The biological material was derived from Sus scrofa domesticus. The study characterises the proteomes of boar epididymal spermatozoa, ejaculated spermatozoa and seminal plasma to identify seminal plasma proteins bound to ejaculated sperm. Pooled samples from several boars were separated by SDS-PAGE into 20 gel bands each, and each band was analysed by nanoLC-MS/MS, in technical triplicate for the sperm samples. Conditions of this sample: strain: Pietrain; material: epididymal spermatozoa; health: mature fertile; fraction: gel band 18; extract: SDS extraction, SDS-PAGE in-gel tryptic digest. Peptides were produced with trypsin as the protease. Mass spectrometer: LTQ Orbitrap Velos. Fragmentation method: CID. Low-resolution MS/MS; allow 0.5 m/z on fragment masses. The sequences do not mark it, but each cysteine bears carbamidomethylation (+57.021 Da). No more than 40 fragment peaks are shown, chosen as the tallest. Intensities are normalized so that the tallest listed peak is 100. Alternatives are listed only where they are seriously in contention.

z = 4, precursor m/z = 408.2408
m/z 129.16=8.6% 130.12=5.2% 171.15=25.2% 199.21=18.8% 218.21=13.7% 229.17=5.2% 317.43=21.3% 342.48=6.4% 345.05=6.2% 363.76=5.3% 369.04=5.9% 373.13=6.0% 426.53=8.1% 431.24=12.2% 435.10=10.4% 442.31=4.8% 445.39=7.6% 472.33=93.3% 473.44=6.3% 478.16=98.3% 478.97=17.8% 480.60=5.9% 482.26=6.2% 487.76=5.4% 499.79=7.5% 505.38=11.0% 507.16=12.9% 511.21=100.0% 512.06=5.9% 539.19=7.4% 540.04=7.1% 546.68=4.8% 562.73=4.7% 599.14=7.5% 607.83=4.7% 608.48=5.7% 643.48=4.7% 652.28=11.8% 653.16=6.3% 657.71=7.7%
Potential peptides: {"VVETLKVVEASKEAK": 0.99}
Modifications: none | Intensity explained: 52% | Cleavages seen: 5 of 14 | Neutral mass: 1628.934 Da | Residues the ladder does not order: E3-V7, V8-E9, A10-E13, A14-K15
Peak assignments: 129.16 is y1-18, 171.15 is a2, 199.21 is b2, 218.21 is y2, 317.43 is y6^2, 431.24 is y8^2, 435.10 is b8^2 or y12^3, 478.16 is y13^3, 511.21 is y14^3, 652.28 is y12^2 or b6-18